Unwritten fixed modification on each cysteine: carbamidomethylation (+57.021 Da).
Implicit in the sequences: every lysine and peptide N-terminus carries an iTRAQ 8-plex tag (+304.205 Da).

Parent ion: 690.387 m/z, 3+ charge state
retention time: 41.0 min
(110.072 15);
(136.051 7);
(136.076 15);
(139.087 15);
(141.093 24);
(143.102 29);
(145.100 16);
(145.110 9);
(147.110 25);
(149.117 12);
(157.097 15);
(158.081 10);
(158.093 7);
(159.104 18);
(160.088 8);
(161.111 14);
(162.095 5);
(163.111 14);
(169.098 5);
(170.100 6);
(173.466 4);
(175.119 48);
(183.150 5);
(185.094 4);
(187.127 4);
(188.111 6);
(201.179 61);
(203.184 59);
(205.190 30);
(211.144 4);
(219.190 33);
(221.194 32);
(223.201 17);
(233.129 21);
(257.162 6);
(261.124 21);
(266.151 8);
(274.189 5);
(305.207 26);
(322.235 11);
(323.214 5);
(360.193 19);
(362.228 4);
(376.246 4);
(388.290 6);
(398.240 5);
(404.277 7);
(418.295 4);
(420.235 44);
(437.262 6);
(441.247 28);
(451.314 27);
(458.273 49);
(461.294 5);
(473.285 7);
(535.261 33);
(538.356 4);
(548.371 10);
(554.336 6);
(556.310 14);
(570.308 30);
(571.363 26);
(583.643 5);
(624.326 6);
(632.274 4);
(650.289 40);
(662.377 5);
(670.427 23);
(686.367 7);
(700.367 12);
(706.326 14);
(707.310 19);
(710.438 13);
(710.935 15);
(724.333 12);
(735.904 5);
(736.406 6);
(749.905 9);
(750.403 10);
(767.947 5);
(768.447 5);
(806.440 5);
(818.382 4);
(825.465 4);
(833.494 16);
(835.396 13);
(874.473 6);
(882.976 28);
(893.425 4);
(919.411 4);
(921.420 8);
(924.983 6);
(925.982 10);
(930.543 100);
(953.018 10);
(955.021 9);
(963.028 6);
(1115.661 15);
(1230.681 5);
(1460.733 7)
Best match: DDN(deam)GKPYVLPSVR
Confidence in the match: 0.99
Modifications: deamidation on N3
Formula: C78[13C]14H149N23[15N]2O28
Calculated mass: 2068.1414 Da
Share of listed intensity explained: 40%
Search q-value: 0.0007
Order not fixed by the main ion series: P10-S11
Fragment matches:
y1	175.119
y2	274.189
y4	458.273
y5	571.363
y6	670.427
y7	833.494
y8	930.543
y10(2+)	710.438
y11(2+)	767.947
y12(2+)	825.465
b1	420.235
b2	535.261
b3	650.289
b4	707.310
b5(2+)	570.308
b7(2+)	700.367
b8(2+)	749.905
b9(2+)	806.440
y1-NH3	158.093
y2-NH3	257.162
y4-NH3	441.247
y5-NH3	554.336
b3-H2O	632.274
internal-PYV	360.193
immonium Y	136.076
y10(2+) M+1	710.935
b8(2+) M+1	750.403
y11(2+) M+1	768.447

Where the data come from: The biological source of the sample is Sus scrofa domesticus. Sample conditions: run type: fraction series; strain: Duroc x Landrace x Large White crossbred; material: longissimus dorsi skeletal muscle; multiplexed diets: control (1.31% lysine), lysine deficiency (0.83% lysine), lysine rescue, pooled reference; fraction: 12. enzyme=trypsin. Spectra from Orbitrap Fusion, fragmentation method HCD.